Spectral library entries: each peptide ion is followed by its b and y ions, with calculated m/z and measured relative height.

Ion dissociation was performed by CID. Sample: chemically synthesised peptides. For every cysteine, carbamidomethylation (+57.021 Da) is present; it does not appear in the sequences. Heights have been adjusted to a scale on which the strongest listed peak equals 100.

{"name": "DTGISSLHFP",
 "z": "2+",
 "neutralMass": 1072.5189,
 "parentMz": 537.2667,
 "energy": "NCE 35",
 "mz": [217.082,263.139,274.103,344.177,387.187,400.198,406.201,429.229,474.219,479.735,479.753,513.282,561.251,600.314,674.336,687.346,800.430,811.394,857.452,958.463,958.499],
 "rel_int": [6,7,9,1,34,9,1,6,10,5,5,9,4,17,4,100,5,10,21,8,8],
 "ann": ["b2","y2","b3","y6++","b4","y3","b8++","y8++","b5","b9++","y9++","y4","b6","y5","b7","y6","y7","b8","y8","b9","y9"]}

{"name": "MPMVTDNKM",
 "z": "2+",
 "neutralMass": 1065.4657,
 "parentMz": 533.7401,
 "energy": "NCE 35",
 "mz": [150.058,229.101,254.115,278.153,304.639,354.173,360.141,392.196,419.694,459.209,459.215,468.220,507.223,560.257,608.271,675.284,707.339,789.327,838.380,917.422,935.432],
 "rel_int": [1,11,1,4,1,1,27,45,16,54,54,100,13,10,62,51,32,9,37,18,40],
 "ann": ["y1","b2","y4++","y2","y5++","y6++","b3","y3","y7++","b4","b8++","y8++","y4","b5","y5","b6","y6","b7","y7","b8","y8"]}

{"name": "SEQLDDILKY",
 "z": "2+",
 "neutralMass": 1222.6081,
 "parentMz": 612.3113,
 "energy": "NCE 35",
 "mz": [182.081,217.082,310.176,326.189,345.140,383.703,423.260,440.245,458.225,504.274,521.774,536.344,573.251,651.371,688.278,766.398,801.362,879.482,914.447,1007.541,1042.542,1136.583],
 "rel_int": [12,8,49,1,11,1,18,2,12,20,15,7,10,8,8,24,25,26,100,22,49,1],
 "ann": ["y1","b2","y2","y5++","b3","y6++","y3","y7++","b4","y8++","b9++","y4","b5","y5","b6","y6","b7","y7","b8","y8","b9","y9"]}

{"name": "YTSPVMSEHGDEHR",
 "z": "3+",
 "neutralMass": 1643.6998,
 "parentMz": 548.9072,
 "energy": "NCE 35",
 "mz": [175.119,221.114,265.118,307.138,312.178,352.150,375.668,440.189,441.220,449.203,483.705,516.726,556.247,598.759,602.751,613.269,647.286,667.272,679.312,690.802,735.801,741.326,750.328,766.344,879.370,966.402,1032.446,1097.443,1204.494],
 "rel_int": [1,1,10,1,3,1,1,1,1,2,2,1,1,1,1,1,32,3,1,100,1,11,1,1,1,1,1,1,1],
 "ann": ["y1","y3++","b2","y5++","y2","b3","y6++","y7++","y3","b4","y8++","b9++","y4","y10++","b11++","y5","y11++","b12++","b6","y12++","b13++","y13++","y6","b7","y7","y8","b9","y9","b11"]}

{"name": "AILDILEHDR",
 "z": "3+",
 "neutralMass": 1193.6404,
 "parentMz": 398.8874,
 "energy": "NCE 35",
 "mz": [175.119,185.128,214.106,290.146,298.213,335.169,391.711,413.239,427.205,449.225,526.324,556.247,562.309,639.408,669.331,768.450],
 "rel_int": [10,100,2,1,14,5,19,2,1,81,2,2,16,1,1,1],
 "ann": ["y1","b2","y3++","y2","b3","y5++","y6++","b4","y3","y7++","b5","y4","y9++","b6","y5","b7"]}

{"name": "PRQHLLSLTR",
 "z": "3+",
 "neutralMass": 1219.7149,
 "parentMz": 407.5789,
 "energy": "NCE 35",
 "mz": [175.119,195.129,238.645,254.161,260.143,276.167,295.187,316.685,351.729,373.227,382.220,389.251,416.743,420.259,473.285,476.283,484.288,519.279,523.809,562.338,589.367,632.363,702.451,745.447,832.479,839.510,945.563],
 "rel_int": [3,1,1,3,25,5,3,81,8,56,4,16,4,2,3,100,1,95,3,1,91,10,8,1,1,1,1],
 "ann": ["y1","y3++","y4++","b2","b4++","y2","y5++","b5++","y6++","b6++","b3","y3","b7++","y7++","b8++","y4","y8++","b4","b9++","y9++","y5","b5","y6","b6","b7","y7","b8"]}

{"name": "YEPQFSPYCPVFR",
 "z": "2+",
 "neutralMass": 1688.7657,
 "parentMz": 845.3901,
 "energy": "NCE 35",
 "mz": [293.113,322.187,390.166,421.205,421.256,469.731,513.247,518.225,518.309,586.781,665.293,678.339,699.337,752.325,763.858,841.403,938.455,1012.441,1025.487,1172.472,1172.556,1269.525,1300.614,1368.593,1397.667,1515.661],
 "rel_int": [1,1,1,1,1,1,1,4,4,1,5,1,100,7,1,1,15,1,11,8,8,1,1,1,2,1],
 "ann": ["b2","y2","b3","y6++","y3","y7++","y8++","b4","y4","y9++","b5","y5","y11++","b6","y12++","y6","y7","b8","y8","b9","y9","b10","y10","b11","y11","b12"]}

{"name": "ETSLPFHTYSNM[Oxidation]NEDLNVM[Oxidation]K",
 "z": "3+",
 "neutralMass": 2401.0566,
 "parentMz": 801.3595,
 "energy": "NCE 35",
 "mz": [231.098,254.133,294.148,318.130,368.189,393.217,431.214,432.710,457.224,489.732,507.260,528.266,563.249,620.271,620.344,639.293,663.787,675.335,712.811,735.371,745.319,769.833,812.394,834.354,864.372,864.413,891.867,913.441,948.409,978.456,986.432,1005.431,1042.974,1054.965,1076.505,1086.490,1125.491,1128.483,1137.014,1163.537,1239.534,1277.580,1326.566,1424.615],
 "rel_int": [1,1,8,2,1,4,2,1,1,1,19,1,5,17,17,2,8,1,4,24,4,8,1,5,10,10,2,1,3,26,100,5,7,5,3,32,4,9,4,2,3,2,2,1],
 "ann": ["b2","y4++","y2","b3","y6++","y3","b4","y7++","b8++","y8++","y4","b5","y9++","y10++","y5","b11++","y11++","b6","b12++","y6","y12++","b13++","b7","b14++","y14++","y7","b15++","b8","b16++","y8","y16++","b17++","y17++","b18++","b9","y18++","y9","b19++","y19++","b10","y10","b11","y11","b12"]}

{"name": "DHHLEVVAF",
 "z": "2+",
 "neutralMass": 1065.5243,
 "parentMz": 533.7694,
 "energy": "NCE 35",
 "mz": [166.086,237.123,252.122,253.093,316.643,336.192,366.177,390.152,407.727,415.711,435.260,451.230,476.256,503.236,564.303,632.279,677.387,731.347,814.446,830.416,901.453,951.505],
 "rel_int": [7,15,1,1,1,3,1,1,1,20,2,100,1,1,1,4,1,10,1,30,13,1],
 "ann": ["y1","y2","b4++","b2","b5++","y3","b6++","b3","y7++","b7++","y4","b8++","y8++","b4","y5","b5","y6","b6","y7","b7","b8","y8"]}

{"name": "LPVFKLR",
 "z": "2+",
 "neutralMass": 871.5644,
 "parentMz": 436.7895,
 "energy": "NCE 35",
 "mz": [175.119,211.144,282.187,288.203,293.192,310.213,331.721,349.734,380.247,416.298,457.281,563.366,585.376,662.435,698.460,759.488],
 "rel_int": [1,5,1,3,1,3,9,1,100,6,1,21,1,23,1,6],
 "ann": ["y1","b2","y4++","y2","b5++","b3","y5++","b6++","y6++","y3","b4","y4","b5","y5","b6","y6"]}

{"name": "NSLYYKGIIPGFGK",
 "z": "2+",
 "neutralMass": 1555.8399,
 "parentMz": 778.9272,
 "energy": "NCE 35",
 "mz": [315.166,351.203,366.226,408.224,458.784,470.250,478.230,505.277,540.316,575.319,603.830,618.361,621.848,641.293,677.364,678.390,721.906,731.445,788.466,826.409,916.561,939.493,1052.578,1079.625,1149.630,1206.652,1242.688,1353.720,1355.772,1410.742,1442.804],
 "rel_int": [12,4,1,4,2,1,7,100,1,8,1,18,6,6,1,7,5,4,23,3,20,18,60,24,2,2,15,5,1,2,1],
 "ann": ["b3","y3","y7++","y4","y9++","b8++","b4","y5","y10++","b10++","b11++","y6","y11++","b5","b12++","y12++","y13++","y7","y8","b7","y9","b8","b9","y10","b10","b11","y11","b12","y12","b13","y13"]}